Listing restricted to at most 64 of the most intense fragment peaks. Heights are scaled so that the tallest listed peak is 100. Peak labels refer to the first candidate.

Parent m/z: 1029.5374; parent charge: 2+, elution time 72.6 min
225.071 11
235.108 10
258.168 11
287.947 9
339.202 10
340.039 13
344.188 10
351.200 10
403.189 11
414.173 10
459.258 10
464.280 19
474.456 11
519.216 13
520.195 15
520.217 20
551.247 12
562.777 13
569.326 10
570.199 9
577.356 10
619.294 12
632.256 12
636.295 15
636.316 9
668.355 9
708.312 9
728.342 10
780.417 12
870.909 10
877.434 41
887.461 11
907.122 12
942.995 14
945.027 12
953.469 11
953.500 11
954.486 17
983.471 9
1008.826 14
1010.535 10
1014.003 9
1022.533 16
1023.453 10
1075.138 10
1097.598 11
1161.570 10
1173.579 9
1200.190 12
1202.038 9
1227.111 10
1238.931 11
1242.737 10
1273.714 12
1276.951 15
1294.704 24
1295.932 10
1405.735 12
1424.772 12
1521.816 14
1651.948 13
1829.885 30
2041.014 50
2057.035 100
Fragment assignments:
464.280  y4
519.216  b5-H2O
520.195  b5-NH3
636.295  b6
877.434  b8
953.500  y8
1294.704  y11
1405.735  y12-NH3
1521.816  y13
Proposed peptides:
#1 SSQSFVQLDLDFNLGFLK (prob. 90%)
Formula: C95H144N22O29
Precursor mass error: +6.5 ppm
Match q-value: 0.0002
Protein: Helicase MOV-10 (MOV10, Q9HCE1)
Residues: 883-900
Species: Homo sapiens
Measured neutral mass: 2057.060 Da
Stretches of unproven order: S1-F5, D9-L10, D11-L14, G15-K18

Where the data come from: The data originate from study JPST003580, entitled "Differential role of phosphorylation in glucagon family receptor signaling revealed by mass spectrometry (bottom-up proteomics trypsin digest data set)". The biological material was derived from Homo sapiens. Conditions of this sample: strain: FreeStyle 293-F; material: cells; treatment: biotinylated GCGR agonist; dose: 1 µM; time: 10 min. Digestion protease: trypsin.